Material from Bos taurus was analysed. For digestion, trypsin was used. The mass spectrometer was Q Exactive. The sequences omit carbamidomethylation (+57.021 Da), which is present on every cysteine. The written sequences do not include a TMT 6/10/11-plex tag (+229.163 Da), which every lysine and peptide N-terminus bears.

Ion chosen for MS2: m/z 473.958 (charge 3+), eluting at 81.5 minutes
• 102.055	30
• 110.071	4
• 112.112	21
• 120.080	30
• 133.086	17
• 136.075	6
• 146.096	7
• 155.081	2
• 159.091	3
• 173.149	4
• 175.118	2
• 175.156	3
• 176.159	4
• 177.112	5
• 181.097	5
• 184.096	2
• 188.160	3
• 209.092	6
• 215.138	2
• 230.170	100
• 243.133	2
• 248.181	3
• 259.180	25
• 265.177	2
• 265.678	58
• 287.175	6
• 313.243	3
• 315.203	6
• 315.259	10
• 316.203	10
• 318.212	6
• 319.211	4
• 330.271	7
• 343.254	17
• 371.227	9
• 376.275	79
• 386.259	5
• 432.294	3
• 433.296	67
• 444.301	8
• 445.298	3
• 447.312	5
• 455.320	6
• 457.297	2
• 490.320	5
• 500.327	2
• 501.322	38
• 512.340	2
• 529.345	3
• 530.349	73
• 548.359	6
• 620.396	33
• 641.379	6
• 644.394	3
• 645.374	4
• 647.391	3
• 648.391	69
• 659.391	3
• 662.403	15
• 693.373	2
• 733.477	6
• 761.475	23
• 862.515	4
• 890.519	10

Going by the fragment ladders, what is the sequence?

The neutral mass calculated from the precursor m/z 473.958 and charge 3+ is 1418.852 Da.

y series, reading in from the C-terminus, initial value water plus a proton (19.018):
y1 376.275: +357.257 = K(+229.16)
y2 433.296: +57.021 = G
y3 530.349: +97.053 = P
y4 659.391: +129.042 = E
From the final y ion to the full peptide (MH+): 760.47 = an unread stretch

Stepping through the b ions from the N-terminus, beginning from a proton (1.007):
b1 343.254: +342.247 = L/I with the terminal +229.16
b2 444.301: +101.047 = T
b3 501.322: +57.021 = G
b4 648.391: +147.069 = F
b5 761.475: +113.084 = L/I
b6 890.519: +129.044 = E
Spacing between the final b ion and MH+ minus water: 511.33 = an unread stretch

The peptide assignment is ITGFLEPGK, for which the calculated mass is 1418.854 Da. Caveat: nothing in these steps tells L from I.

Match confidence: 0.99
Assigned peaks: 376.275: y1; 433.296: y2; 530.349: y3; 265.678: y3^2+; 659.391: y4; 343.254: b1; 444.301: b2; 501.322: b3; 648.391: b4; 761.475: b5; 890.519: b6; 512.340: y3-18; 641.379: y4-18; 315.259: a1; 620.396: a4; 733.477: a5; 155.081: int. PG; 215.138: int. LE-28; 243.133: int. LE; 102.055: imm(E); 120.080: imm(F); 230.170: whole tag